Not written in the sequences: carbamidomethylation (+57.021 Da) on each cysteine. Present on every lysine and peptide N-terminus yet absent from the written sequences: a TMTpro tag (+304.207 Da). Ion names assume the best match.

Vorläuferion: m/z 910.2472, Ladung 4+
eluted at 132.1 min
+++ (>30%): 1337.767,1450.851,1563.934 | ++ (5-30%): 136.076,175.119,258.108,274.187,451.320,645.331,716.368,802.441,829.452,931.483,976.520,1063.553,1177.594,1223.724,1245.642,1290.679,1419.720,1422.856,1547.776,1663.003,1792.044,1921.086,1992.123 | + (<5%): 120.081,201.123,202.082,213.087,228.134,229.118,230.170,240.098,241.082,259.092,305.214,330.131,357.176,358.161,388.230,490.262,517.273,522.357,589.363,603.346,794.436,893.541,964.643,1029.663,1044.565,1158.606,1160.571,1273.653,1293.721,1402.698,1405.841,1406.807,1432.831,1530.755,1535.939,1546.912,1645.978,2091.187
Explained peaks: 175.12 = y1, 274.19 = y2, 388.23 = y3, 517.27 = y4, 645.33 = y5, 716.37 = y6, 829.45 = y7, 976.52 = y8, 1063.55 = y9, 1177.59 = y10, 1290.68 = y11, 1419.72 = y12, 1547.78 = y13, 964.64 = b3, 1223.72 = b6, 1337.77 = b7, 1450.85 = b8, 1563.93 = b9, 1663.00 = b10, 1792.04 = b11, 1921.09 = b12, 1992.12 = b13, 2091.19 = b14, 1160.57 = y10-NH3, 1273.65 = y11-NH3, 1402.70 = y12-NH3, 1530.76 = y13-NH3, 1432.83 = b8-H2O, 1546.91 = b9-NH3, 1645.98 = b10-NH3, 1422.86 = a8, 1535.94 = a9, 201.12 = int. VE-CO, 202.08 = int. NS, 228.13 = int. LN, 229.12 = int. VE, 240.10 = int. QE-H2O, 241.08 = int. EE-H2O, 258.11 = int. QE, 259.09 = int. EE, 330.13 = int. EEA, 357.18 = int. VQE, 358.16 = int. VEE, 120.08 = immonium F, 305.21 = cleaved tag
Potential peptides:
1) KLNSGDNLIVEEAVQELNSFLAQENVR [99%]
Modifications: only the fixed ones; Elemental formula: C146[13C]14H263N39[15N]4O52; Calculated monoisotopic mass: 3636.9608 Da; Error: -0.3 ppm; Intensity explained: 89%; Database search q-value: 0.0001; Species: Mus musculus; Observed mass: 3636.960 Da; Order not fixed by the main ion series: K1-N3, S4-D6

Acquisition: The origin of the sample is Mus musculus. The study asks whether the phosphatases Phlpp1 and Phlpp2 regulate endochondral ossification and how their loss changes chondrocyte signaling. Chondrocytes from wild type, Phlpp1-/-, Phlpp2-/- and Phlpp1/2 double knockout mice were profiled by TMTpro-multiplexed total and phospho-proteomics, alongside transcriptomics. Sample details: material: chondrocytes; extract: total protein (unenriched); fraction: 07. Proteolytic enzyme: trypsin. Tandem mass spectra were obtained on Orbitrap Fusion Lumos.